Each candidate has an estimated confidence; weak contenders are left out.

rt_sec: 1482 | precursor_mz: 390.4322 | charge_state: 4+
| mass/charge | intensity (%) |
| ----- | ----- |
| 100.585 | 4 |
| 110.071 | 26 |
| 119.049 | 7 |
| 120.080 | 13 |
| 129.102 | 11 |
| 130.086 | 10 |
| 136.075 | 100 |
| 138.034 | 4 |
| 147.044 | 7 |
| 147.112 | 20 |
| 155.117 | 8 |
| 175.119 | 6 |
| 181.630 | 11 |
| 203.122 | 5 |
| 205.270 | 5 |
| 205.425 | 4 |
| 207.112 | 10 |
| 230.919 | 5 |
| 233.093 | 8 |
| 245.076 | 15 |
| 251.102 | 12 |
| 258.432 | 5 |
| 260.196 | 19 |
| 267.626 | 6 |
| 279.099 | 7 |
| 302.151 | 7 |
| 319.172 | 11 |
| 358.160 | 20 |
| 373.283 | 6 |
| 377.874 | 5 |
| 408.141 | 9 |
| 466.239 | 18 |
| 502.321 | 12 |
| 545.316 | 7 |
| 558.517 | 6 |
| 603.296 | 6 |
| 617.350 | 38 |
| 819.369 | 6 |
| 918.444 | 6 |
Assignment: VMDSHAVSEHFSGR
Estimated confidence: fairly high
Modified residues: none | Monoisotopic mass: 1557.6994 Da | Share of listed intensity explained: 26% | Cleavages seen: 6 of 13 | Order not shown by the fragments: V1-A6, S8-E9, S12-G13
What each peak is:
- 110.071: immonium H
- 358.160: y6-NH3^2
- 466.239: y4
- 120.080: immonium F
- 319.172: y3
- 302.151: y5^2
- 819.369: y7
- 175.119: y1
- 603.296: y5
- 918.444: y8
- 203.122: a2

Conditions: Sample from Arabidopsis thaliana. Conditions of this sample: material: seedlings; time: 1 week old; genotype: wild type; treatment: GFP-Trap pull-down; extract: GFP-Trap immunoprecipitate, on-bead digest. Proteolysis: trypsin. Fragmentation by HCD; spectra measured on Orbitrap Eclipse.